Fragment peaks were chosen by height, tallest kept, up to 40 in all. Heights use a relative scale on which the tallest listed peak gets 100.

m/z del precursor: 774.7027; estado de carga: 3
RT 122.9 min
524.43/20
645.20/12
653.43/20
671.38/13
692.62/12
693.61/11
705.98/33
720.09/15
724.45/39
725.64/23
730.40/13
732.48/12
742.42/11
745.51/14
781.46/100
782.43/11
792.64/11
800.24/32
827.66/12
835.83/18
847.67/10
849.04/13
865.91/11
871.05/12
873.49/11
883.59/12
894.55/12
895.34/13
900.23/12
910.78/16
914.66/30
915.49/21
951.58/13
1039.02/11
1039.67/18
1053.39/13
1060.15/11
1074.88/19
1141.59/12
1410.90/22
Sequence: LLGEAQGDVEEAESLGAEFMAR
Match confidence: good
Modified residues: none; Molecular formula: C98H156N26O37S; Precursor mass error: +0.7 ppm; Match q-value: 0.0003; Protein's organism: Haloferax volcanii
Peak assignments:
  781.46 y7
  724.45 y6
  705.98 b14-18^2
  800.24 b16^2
  725.64 y6 M+1
  653.43 y5
  524.43 y4
  1074.88 b21^2
  835.83 b17^2
  671.38 b13^2
  900.23 b18^2
  883.59 b9
  1141.59 b11
  827.66 y15^2
  894.55 y8
  782.43 y7 M+1
  1039.02 b20^2

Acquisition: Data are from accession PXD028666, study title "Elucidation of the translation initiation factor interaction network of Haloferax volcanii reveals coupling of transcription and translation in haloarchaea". Origin (species): Haloferax volcanii. The study maps the protein-protein interaction network of archaeal translation initiation factors and RNA polymerase subunits in Haloferax volcanii. N-terminally His6-tagged baits were overproduced in deletion or wild-type strains, affinity isolated under high salt, and co-isolated proteins identified by LC-MS/MS, with DHFR-overproducing and empty-vector strains as negative controls, in three biological replicates. Sample details: material: cytoplasmic extract, nickel affinity eluate; extract: His6-tag co-affinity isolation, tryptic digest. Digestion protease: trypsin. Instrument: LTQ Orbitrap Velos, CID. Expect fragment mass errors of up to 0.5 m/z.